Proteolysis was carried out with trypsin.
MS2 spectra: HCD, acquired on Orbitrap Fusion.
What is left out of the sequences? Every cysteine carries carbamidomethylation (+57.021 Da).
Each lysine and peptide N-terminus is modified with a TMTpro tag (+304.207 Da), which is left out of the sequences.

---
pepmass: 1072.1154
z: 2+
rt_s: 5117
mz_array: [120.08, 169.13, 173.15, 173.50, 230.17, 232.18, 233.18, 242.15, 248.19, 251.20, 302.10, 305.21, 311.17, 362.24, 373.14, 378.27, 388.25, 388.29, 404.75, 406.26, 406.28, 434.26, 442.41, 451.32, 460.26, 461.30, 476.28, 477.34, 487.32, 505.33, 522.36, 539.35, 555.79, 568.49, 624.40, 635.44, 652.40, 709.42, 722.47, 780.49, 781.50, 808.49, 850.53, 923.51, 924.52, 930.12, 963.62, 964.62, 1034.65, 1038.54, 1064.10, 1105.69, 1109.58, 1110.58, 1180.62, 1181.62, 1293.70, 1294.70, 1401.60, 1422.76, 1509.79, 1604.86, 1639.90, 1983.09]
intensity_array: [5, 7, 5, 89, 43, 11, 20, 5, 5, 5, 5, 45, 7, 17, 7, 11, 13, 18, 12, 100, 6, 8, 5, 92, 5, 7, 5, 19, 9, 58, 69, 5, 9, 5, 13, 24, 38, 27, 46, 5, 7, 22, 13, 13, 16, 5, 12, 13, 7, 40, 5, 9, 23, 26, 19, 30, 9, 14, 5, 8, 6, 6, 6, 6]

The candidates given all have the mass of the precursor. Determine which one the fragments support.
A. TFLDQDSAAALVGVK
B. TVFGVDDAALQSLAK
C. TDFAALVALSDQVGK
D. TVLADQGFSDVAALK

Option B: TVFGVDDAALQSLAK. b and y ions matched in the spectrum: 2 for A, 18 for B, 3 for C and 4 for D.

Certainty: 99%
What each peak is: 120.08: imm. F; 242.15: int(LQ); 302.10: int(DDA); 305.21: tag ion; 373.14: int(DDAA); 378.27: a1; 406.26: b1; 451.32: y1; 477.34: a2; 487.32: b2-H2O; 505.33: b2; 522.36: y2; 624.40: a3; 635.44: y3; 652.40: b3; 709.42: b4; 722.47: y4; 780.49: a5; 808.49: b5; 850.53: y5; 923.51: b6; 963.62: y6; 964.62: y6 13C; 1034.65: y7; 1038.54: b7; 1105.69: y8; 1109.58: b8; 1110.58: b8 13C; 1180.62: b9; 1293.70: b10; 1294.70: b10 13C; 1604.86: b13-NH3